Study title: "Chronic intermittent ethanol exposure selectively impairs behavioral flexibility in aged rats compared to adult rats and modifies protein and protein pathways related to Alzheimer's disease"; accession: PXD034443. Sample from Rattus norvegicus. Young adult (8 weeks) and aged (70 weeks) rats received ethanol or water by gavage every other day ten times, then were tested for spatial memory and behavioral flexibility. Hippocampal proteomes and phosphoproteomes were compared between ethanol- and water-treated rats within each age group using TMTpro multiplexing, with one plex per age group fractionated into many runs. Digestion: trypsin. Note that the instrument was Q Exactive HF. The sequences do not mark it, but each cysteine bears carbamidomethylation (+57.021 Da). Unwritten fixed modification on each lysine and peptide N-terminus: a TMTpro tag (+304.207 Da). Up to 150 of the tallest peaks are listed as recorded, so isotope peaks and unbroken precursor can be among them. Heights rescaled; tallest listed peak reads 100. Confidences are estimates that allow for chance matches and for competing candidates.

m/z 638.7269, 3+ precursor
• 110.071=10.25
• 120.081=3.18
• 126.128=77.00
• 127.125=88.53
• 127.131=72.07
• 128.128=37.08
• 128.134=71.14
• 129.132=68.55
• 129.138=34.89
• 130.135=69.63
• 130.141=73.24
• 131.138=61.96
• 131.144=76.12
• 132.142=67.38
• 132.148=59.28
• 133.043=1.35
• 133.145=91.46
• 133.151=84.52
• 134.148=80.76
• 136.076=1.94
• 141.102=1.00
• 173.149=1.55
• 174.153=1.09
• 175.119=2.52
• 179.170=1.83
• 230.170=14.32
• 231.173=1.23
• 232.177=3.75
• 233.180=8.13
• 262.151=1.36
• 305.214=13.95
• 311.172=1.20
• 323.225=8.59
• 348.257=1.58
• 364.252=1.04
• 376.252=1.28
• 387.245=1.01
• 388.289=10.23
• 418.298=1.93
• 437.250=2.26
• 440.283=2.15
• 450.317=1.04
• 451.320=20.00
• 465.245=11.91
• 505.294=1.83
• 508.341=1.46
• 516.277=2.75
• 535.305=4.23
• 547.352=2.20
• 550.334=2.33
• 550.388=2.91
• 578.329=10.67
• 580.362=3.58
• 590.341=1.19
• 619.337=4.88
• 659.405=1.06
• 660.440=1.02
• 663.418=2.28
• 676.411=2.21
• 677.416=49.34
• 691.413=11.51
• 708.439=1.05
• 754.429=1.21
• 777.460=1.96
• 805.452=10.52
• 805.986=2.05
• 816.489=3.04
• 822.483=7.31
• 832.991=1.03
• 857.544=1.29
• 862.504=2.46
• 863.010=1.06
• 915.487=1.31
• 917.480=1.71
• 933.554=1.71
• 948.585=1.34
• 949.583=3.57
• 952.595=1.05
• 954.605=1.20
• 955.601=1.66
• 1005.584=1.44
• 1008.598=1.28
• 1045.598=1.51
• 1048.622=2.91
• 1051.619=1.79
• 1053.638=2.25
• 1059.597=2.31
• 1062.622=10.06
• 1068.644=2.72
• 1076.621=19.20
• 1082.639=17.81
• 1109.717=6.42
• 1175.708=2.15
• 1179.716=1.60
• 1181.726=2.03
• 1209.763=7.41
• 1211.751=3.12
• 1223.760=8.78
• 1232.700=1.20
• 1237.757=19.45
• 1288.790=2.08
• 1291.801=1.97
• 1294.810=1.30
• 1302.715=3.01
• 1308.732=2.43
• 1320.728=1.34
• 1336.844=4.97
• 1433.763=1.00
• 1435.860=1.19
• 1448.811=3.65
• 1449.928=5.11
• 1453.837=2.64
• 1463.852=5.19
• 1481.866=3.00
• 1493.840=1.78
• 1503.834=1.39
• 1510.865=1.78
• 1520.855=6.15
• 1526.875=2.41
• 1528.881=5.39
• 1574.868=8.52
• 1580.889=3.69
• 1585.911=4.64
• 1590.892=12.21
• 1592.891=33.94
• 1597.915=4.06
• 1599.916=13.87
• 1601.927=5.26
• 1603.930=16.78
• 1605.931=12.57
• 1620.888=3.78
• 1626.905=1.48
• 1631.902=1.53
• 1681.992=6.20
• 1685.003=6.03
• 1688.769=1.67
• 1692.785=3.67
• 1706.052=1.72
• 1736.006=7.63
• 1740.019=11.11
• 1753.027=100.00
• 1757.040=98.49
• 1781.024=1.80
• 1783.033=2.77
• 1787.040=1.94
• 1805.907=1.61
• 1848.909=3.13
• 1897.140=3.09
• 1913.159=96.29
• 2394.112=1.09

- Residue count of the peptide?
  A total of 8 residues.

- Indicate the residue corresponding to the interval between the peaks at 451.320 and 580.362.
  A difference of 129.042 is observed; it matches glutamate (E), residue mass 129.043.

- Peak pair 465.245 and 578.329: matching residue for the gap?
  The spacing of 113.084 matches leucine or isoleucine (L/I), whose residue mass is 113.084.

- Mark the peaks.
  451.32 is y1, 580.36 is y2, 677.42 is y3, 1109.72 is y4, 1223.76 is y5, 1336.84 is y6, 1449.93 is y7, 465.25 is b1, 578.33 is b2, 691.41 is b3, 805.45 is b4, 1237.76 is b5, 1463.85 is b7, 659.41 is y3-H2O, 437.25 is a1, 550.33 is a2, 663.42 is a3, 777.46 is a4, 1209.76 is a5, 1435.86 is a7, 133.04 is imm. C(cam), 305.21 is whole tag, 126.13 is tag reporter, 127.13 is tag reporter, 127.13 is tag reporter, 128.13 is tag reporter, 128.13 is tag reporter, 129.13 is tag reporter, 129.14 is tag reporter, 130.14 is tag reporter, 130.14 is tag reporter, 131.14 is tag reporter, 131.14 is tag reporter, 132.14 is tag reporter, 132.15 is tag reporter, 133.15 is tag reporter, 133.15 is tag reporter, 134.15 is tag reporter

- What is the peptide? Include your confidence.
  CLLNKPEK
ID confidence: 0.99
Competing matches: n/a

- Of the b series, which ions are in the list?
  b1, b2, b3, b4, b5 and b7.

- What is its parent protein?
  MICAL-like protein 1 (Micall1, D3ZQL6), residues 756 to 763.

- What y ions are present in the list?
  y1, y2, y3, y4, y5, y6 and y7.

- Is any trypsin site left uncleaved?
  Count: 0.